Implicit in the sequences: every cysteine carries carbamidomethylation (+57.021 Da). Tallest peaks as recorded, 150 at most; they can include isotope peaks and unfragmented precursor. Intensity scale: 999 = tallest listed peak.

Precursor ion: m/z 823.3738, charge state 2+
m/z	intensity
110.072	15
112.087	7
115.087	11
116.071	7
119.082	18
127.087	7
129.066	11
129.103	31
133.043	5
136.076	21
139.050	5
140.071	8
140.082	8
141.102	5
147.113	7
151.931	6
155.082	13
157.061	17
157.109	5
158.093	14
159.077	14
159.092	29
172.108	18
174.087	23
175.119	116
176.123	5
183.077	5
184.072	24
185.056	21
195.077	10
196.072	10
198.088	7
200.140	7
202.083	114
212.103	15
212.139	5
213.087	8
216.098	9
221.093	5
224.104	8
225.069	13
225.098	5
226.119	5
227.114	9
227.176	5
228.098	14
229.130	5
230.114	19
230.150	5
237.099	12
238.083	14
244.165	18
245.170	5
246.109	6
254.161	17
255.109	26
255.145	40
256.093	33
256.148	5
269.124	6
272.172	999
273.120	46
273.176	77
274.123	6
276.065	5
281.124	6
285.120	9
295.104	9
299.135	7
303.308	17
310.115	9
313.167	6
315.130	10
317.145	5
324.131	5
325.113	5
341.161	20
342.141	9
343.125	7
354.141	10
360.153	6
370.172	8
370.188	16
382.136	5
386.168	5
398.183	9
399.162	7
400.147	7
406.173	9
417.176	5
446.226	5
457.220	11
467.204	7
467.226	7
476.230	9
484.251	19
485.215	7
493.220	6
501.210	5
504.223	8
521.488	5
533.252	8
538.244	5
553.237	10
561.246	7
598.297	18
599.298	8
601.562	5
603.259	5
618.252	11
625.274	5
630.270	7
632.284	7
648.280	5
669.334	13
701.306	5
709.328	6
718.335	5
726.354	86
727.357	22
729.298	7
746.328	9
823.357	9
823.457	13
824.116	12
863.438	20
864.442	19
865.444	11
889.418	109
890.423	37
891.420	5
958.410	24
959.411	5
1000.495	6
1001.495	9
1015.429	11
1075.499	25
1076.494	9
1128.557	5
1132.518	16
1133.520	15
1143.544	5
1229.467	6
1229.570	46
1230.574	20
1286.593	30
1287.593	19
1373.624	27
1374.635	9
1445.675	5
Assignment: NSASGPGWYGANPDPR
Match confidence: secure, 99%
Runners-up: n/a
Theoretical neutral mass: 1644.7281 Da
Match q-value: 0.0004
From protein: Homeobox protein Nkx-2.1 (Nkx2-1, P50220)
Residues: 106-121
Taxon: Mus musculus
Observed mass: 1644.733 Da
Order not shown by the fragments: N1-S2, P13-D14
Marked peaks: y1 at 175.119, y2 at 272.172, y4 at 484.251, y5 at 598.297, y6 at 669.334, y7 at 726.354, y8 at 889.418, y9 at 1075.499, y10 at 1132.518, y11 at 1229.570, y12 at 1286.593, y13 at 1373.624, b2 at 202.083, b3 at 273.120, b4 at 360.153, b5 at 417.176, y1-18 at 157.109, y1-17 at 158.093, y2-18 at 254.161, y2-17 at 255.145, y3-17 at 370.172, y4-17 at 467.226, y7-17 at 709.328, b2-18 at 184.072, b2-17 at 185.056, b3-18 at 255.109, b3-17 at 256.093, b4-18 at 342.141, b4-17 at 343.125, b5-18 at 399.162, b5-17 at 400.147, b7-18 at 553.237, a2 at 174.087, internal-GP-28 at 127.087, internal-GA at 129.066, internal-GP at 155.082, internal-SA at 159.077, internal-ASG-18 at 198.088, internal-NP at 212.103, internal-PD at 213.087, internal-ASG at 216.098, internal-YG at 221.093, internal-SAS-18 at 228.098, internal-SAS at 246.109, internal-SGPG at 299.135, internal-PGW at 341.161, internal-GPGW at 398.183, internal-YGAN at 406.173, internal-PGWY at 504.223, internal-PGWYG at 561.246, internal-PGWYGA at 632.284, immonium R-17 at 112.087, immonium Y at 136.076, immonium W at 159.092, y1 isotope at 176.123, y2-17 isotope at 256.148, y2 isotope at 273.176, b3 isotope at 274.123, y5 isotope at 599.298, y7 isotope at 727.357, y8 isotope at 890.423, y8 2nd isotope at 891.420, y9 isotope at 1076.494, y10 isotope at 1133.520, y11 isotope at 1230.574, y12 isotope at 1287.593, y13 isotope at 1374.635

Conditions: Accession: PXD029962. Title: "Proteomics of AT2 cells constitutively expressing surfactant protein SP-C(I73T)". Sampled organism(s): Mus musculus. Sample details: strain: C57BL/6J; material: isolated lung alveolar type 2 cells; genotype: wild type (WT/CreERT). Enzymatic digestion was performed using trypsin. Instrument used: Q Exactive HF. Fragmentation used: HCD.